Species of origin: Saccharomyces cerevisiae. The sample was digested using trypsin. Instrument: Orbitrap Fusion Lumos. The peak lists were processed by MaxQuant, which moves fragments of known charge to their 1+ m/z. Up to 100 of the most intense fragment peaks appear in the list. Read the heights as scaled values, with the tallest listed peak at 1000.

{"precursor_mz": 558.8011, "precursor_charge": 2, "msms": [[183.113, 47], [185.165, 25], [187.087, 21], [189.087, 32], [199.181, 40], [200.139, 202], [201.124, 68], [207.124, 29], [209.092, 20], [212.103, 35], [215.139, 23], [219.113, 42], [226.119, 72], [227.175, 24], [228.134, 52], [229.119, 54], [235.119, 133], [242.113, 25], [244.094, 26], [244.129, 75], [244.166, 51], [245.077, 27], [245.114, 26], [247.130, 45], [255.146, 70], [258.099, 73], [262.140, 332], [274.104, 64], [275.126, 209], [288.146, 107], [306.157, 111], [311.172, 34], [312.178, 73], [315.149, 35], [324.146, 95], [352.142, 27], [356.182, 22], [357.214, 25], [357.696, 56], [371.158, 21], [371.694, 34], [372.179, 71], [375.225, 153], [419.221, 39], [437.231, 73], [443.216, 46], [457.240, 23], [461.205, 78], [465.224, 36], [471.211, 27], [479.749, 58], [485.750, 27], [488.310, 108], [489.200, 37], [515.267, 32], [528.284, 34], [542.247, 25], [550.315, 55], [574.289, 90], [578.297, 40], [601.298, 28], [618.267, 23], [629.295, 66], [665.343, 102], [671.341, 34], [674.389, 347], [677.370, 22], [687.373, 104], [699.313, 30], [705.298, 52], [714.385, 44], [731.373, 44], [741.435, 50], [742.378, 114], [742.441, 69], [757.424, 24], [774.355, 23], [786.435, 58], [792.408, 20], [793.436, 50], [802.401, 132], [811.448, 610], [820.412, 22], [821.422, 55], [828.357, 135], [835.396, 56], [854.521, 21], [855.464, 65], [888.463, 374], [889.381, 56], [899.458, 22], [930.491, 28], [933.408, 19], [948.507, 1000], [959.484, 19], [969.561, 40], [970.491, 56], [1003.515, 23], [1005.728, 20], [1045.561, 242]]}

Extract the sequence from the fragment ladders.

The neutral mass is 1115.588 Da for the 2+ precursor at m/z 558.8011.

Series: y; read from: C-terminus; start: water plus a proton (19.018):
y2 262.140: +243.122 = a mass that would fit D + K, or R + S
y3 375.225: +113.085 = L/I
y4 488.310: +113.085 = L/I
y5 674.389: +186.079 = W
y6 811.448: +137.059 = H
y7 948.507: +137.059 = H
y8 1045.561: +97.054 = P
From the last y ion up to MH+: 71.03 = A

The b ladder begins at 1.007 (a proton) and is read from the N-terminus:
b? 306.157: +305.150 = an unread stretch
b? 443.216: +137.059 = H
b? 629.295: +186.079 = W
b? 742.378: +113.083 = L/I
b? 855.464: +113.086 = L/I
b? 970.491: +115.027 = D
Step from the final b ion to the whole peptide (MH+ - H2O): 128.09 = K

Result: APHHWLLDK, 1115.588 Da (calculated). Telling L from I takes more than these masses.

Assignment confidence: confident, 99%
Annotation:
y2: 262.140
y3: 375.225
y4: 488.310
y5: 674.389
y6: 811.448
y7: 948.507
y8: 1045.561
b3: 306.157
b4: 443.216
b5: 629.295
b5²⁺: 315.149
b6: 742.378
b6²⁺: 371.694
b7: 855.464
b8: 970.491
b8²⁺: 485.750
y2-H2O: 244.129
y2-NH3: 245.114
y3-H2O: 357.214
y6-H2O: 793.436
y7-H2O: 930.491
b3-H2O: 288.146
a5: 601.298
a6: 714.385
int. LL-CO: 199.181
int. LD-CO: 201.124
int. PH-CO: 207.124
int. LL: 227.175
int. LD: 229.119
int. PH: 235.119
int. HH-CO: 247.130
int. HH: 275.126
int. HW: 324.146
int. PHH: 372.179
int. HWL: 437.231
int. HHW: 461.205
int. WLLD: 528.284
int. HWLL: 550.315
int. HHWL: 574.289
int. PHHWL: 671.341